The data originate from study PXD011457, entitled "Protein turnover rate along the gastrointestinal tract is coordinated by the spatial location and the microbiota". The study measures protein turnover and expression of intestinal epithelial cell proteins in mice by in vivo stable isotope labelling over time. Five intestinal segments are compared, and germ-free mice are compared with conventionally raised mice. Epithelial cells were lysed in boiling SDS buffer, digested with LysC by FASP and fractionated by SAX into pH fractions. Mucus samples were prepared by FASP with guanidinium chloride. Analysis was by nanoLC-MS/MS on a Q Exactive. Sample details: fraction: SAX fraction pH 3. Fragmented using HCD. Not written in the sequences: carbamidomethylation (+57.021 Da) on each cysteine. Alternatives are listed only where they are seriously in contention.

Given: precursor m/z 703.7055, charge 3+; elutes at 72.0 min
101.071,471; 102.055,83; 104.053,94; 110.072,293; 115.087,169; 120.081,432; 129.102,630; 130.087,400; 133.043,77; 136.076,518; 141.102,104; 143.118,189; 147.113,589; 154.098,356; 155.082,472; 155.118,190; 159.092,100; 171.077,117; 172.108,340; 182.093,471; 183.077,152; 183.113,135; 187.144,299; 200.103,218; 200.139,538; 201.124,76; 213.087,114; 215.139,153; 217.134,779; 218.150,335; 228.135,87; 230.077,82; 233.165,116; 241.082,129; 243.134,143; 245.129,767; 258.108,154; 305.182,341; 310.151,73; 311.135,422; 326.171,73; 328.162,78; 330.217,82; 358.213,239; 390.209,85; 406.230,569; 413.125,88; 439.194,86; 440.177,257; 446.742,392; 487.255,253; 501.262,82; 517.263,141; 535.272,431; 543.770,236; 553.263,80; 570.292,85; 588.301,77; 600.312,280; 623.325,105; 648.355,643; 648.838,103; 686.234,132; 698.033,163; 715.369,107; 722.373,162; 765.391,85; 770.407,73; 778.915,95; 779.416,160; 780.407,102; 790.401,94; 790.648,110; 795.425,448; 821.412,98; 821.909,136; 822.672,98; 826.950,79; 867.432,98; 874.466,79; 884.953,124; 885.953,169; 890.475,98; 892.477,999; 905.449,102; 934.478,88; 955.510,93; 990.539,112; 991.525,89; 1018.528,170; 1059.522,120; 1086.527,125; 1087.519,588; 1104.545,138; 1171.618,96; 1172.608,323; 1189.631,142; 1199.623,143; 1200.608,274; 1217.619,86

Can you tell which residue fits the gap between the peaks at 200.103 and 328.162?
For a gap of 128.059, the match is glutamine (Q), with residue mass 128.059.

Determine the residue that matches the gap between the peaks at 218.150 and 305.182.
Gap: 87.032 | Match: serine (S) | Residue mass: 87.032

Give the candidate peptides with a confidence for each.
1. QAQELARSYGIPFIETSAK	near certain

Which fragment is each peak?
101.071 a_1
102.055 immonium E
120.081 immonium F
129.102 y_1-H2O
130.087 y_1-NH3
136.076 immonium Y
147.113 y_1
172.108 a_2
182.093 b_2-H2O
183.077 b_2-NH3
200.103 b_2
200.139 y_2-H2O
201.124 y_2-NH3
215.139 internal EL-CO
217.134 internal PF-CO
218.150 y_2
243.134 internal EL
245.129 internal PF
258.108 internal QE
305.182 y_3
310.151 b_3-H2O
311.135 b_3-NH3
328.162 b_3
358.213 internal IPF
390.209 b_7-H2O++
406.230 y_4
439.194 b_4-H2O
440.177 b_4-NH3
446.742 y_8++
487.255 internal PFIE
517.263 y_5-H2O
535.272 y_5
543.770 b_10-H2O++
553.263 b_5-NH3
570.292 b_5
588.301 internal PFIET
600.312 b_11-H2O++
648.355 y_6
648.838 b_12-H2O++
698.033 p-NH3+++
722.373 b_13-H2O++
770.407 y_14++
778.915 b_14-H2O++
779.416 b_7-H2O
780.407 b_7-NH3
795.425 y_7
826.950 y_15++
867.432 b_8-NH3
874.466 y_8-H2O
892.477 y_8
955.510 y_17++
1086.527 b_10-H2O
1087.519 b_10-NH3
1104.545 b_10
1189.631 a_11
1199.623 b_11-H2O
1200.608 b_11-NH3
1217.619 b_11

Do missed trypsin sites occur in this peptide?
Missed sites: 1, after R7.

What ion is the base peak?
The signal at m/z 892.477 is annotated y_8: the last 8 residues (PFIETSAK), charge 1+.